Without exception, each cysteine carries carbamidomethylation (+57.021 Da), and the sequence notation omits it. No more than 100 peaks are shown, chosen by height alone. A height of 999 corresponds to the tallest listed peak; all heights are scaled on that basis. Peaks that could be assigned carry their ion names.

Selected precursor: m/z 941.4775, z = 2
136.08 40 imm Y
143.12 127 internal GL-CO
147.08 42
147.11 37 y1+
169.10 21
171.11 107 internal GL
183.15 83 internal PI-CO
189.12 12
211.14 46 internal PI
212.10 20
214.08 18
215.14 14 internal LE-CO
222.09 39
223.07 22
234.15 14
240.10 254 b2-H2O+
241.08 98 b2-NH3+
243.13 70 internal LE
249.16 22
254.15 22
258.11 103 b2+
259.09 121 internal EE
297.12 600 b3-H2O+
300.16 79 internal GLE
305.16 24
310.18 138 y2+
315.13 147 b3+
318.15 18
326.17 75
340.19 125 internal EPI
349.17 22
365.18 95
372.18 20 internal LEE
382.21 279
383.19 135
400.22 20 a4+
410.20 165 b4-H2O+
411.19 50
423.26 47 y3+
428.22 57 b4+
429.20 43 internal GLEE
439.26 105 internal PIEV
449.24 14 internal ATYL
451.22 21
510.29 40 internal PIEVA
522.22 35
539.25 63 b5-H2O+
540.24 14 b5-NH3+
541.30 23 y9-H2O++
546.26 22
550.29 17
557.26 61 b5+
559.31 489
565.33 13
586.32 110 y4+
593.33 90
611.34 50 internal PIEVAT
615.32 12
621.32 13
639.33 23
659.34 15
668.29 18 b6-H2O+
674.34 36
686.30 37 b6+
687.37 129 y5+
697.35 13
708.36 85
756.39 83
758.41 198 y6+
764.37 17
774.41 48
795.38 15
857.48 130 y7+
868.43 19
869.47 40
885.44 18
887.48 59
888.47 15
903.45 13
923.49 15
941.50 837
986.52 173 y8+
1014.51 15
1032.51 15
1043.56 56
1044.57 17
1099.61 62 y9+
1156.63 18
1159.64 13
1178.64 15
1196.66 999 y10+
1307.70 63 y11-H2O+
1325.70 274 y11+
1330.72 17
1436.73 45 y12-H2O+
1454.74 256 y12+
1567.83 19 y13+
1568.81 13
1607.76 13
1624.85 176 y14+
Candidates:
1. EQGLEEPIEVATYLYK (prob. 99%)
Molecular formula: C86H132N18O29
Calculated monoisotopic mass: 1880.9408 Da
Precursor error: -0.2 ppm
Matched intensity: 64%
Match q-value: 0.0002
From protein: Pyruvate decarboxylase (BJF96_g10023, A0A2J8D0J1)
Position in protein: 6-21
Protein's organism: Verticillium dahliae
Measured neutral mass: 1880.940 Da

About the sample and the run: The sample was sourced from Verticillium dahliae JR2. Experimental condition: strain: JR2; material: mycelium; medium: potato dextrose medium; time: 72 h growth; extract: GFP-Trap affinity pull-down. Enzyme: trypsin. Spectra were acquired on Q Exactive HF. Fragment peaks have been charge-reduced to 1+ wherever their charge could be determined.